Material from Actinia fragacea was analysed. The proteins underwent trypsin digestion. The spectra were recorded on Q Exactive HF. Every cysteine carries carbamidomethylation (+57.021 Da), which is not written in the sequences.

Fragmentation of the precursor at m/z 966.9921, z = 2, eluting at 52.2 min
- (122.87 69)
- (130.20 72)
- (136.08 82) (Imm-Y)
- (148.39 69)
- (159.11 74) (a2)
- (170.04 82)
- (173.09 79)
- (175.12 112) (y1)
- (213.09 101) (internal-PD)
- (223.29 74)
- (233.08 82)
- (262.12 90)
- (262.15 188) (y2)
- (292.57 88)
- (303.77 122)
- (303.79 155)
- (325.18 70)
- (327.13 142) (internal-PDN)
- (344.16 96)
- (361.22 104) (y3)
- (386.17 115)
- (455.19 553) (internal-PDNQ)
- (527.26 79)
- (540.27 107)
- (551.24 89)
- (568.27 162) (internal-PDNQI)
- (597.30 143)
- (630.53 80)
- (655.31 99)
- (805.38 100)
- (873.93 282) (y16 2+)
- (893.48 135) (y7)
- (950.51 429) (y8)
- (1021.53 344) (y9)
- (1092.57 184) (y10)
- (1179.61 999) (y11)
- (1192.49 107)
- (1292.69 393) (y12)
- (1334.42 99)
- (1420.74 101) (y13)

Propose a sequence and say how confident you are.
SVPDNQISAAGYQQLVSR, very strong, 99%